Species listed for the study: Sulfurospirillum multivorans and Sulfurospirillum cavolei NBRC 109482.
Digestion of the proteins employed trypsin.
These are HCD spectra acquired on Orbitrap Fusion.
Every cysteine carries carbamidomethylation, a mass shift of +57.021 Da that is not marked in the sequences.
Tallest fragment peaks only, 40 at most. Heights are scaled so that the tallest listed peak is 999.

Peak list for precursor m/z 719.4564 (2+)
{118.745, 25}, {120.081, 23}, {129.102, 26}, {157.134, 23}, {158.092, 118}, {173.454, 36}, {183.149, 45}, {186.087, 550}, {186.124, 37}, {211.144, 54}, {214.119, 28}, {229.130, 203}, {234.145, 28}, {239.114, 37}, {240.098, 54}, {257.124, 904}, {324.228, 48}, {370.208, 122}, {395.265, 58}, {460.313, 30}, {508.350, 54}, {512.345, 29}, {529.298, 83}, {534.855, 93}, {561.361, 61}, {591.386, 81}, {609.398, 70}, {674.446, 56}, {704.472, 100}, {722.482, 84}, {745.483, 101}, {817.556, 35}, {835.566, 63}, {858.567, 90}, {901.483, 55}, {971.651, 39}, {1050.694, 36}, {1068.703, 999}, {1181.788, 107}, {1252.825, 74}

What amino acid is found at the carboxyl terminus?
Lysine, K.

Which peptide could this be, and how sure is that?
NAALPLLALTLLSK
Probability: 0.99

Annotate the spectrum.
{"y1-H2O": 129.102, "a2": 158.092, "internal LP-CO": 183.149, "b2": 186.087, "internal LP": 211.144, "a3": 229.130, "y2": 234.145, "b3-H2O": 239.114, "b3-NH3": 240.098, "b3": 257.124, "internal LPL": 324.228, "b4": 370.208, "internal ALPL": 395.265, "y4": 460.313, "internal PLLAL": 508.350, "y10^2": 534.855, "y5": 561.361, "internal PLLALT": 609.398, "y6": 674.446, "y7": 745.483, "y8": 858.567, "y9": 971.651, "y10-H2O": 1050.694, "y10": 1068.703, "y11": 1181.788, "y12": 1252.825}

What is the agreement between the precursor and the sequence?
m/z calculated: 719.4556. Resulting error: +1.1 ppm.

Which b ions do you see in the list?
b2, b3 and b4.

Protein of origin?
UDP-N-acetylglucosamine 1-carboxyvinyltransferase (CFH80_08960, A0A2D3W2P0, Sulfurospirillum cavolei), residues 24 to 37; the same sequence is also encoded elsewhere (other genes: 1).